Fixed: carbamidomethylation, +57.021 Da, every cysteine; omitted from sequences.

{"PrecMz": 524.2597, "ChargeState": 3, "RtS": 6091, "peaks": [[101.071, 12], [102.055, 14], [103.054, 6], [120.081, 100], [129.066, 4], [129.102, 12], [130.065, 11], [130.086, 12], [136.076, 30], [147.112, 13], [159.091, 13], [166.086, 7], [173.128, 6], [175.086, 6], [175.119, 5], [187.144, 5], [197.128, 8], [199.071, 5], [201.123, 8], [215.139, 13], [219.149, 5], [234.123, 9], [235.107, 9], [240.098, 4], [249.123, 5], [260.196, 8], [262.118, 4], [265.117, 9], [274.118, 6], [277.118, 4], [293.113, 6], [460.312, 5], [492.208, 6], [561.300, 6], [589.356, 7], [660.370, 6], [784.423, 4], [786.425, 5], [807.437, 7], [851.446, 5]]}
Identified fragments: 147.112 -> y1 +K, 260.196 -> y2 +L, 187.144 -> y3²⁺ +L, 460.312 -> y4 +S, 589.356 -> y5 +E, 851.446 -> y7 +DF, 293.113 -> b2 +YE, 492.208 -> b4 +QA, 129.102 -> y1-H2O, 130.086 -> y1-NH3, 265.117 -> a2, 173.128 -> internal SL-CO, 201.123 -> internal SL, 249.123 -> internal FE-CO, 277.118 -> internal FE, 101.071 -> imm. Q, 102.055 -> imm. E, 120.081 -> imm. F, 136.076 -> imm. Y
Peptide: YEQAVEDFESLLK
Confidence: near certain
PTMs: none
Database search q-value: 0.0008
Neutral mass: 1569.757 Da

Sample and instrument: Source organism: Brugia malayi. The sample: material: microfilariae; time: microfilariae; treatment: PNGase F deglycosylation in 18O water; extract: total tryptic peptides (no enrichment). The enzyme used for digestion was trypsin. Measured on Q Exactive (HCD).